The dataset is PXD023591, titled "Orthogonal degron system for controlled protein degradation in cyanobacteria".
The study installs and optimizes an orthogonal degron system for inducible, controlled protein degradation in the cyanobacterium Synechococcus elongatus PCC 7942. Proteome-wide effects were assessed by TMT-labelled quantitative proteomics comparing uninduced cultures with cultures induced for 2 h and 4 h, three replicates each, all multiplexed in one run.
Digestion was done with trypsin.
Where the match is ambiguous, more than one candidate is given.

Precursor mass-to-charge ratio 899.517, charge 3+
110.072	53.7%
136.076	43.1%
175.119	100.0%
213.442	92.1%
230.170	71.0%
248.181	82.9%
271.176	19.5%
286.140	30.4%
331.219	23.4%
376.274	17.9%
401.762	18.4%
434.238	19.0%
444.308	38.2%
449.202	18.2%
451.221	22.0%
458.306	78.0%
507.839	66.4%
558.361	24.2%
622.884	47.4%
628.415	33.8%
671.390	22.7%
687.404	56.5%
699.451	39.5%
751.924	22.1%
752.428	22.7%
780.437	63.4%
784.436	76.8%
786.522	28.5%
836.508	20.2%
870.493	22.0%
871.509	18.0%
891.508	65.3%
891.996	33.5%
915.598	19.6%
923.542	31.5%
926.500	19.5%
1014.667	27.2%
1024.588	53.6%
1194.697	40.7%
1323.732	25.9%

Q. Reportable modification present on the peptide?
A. Yep: a TMT 6/10/11-plex tag on the N-terminus and a TMT 6/10/11-plex tag on K1.

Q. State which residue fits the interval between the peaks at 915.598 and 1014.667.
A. Spacing 99.069 -> valine (V), residue mass 99.068.

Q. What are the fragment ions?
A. 110.07 is imm. H | 175.12 is y1 | 230.17 is whole tag | 271.18 is y2-NH3 | 401.76 is b4++ | 458.31 is y4 | 507.84 is b6++ | 558.36 is b7++ | 622.88 is b8++ | 628.42 is y6 | 687.40 is b9++ | 699.45 is y7 | 751.92 is b10++ | 752.43 is b10++ 13C | 780.44 is b11++ | 836.51 is y8 | 915.60 is b5 | 923.54 is y9 | 1014.67 is b6 | 1024.59 is y10 | 1194.70 is y12 | 1323.73 is y13

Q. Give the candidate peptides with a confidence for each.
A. (tmt)-K(tmt)ASGIVTEEEGLTSHAAVIGLR, 0.99

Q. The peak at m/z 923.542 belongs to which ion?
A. m/z 923.542, ion y9, the last 9 residues (SHAAVIGLR), charge 1+.

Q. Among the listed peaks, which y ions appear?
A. y1, y4, y6, y7, y8, y9, y10, y12 and y13.

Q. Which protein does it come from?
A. Pyruvate kinase (Synpcc7942_0098, Q31S39), residues 526 to 547.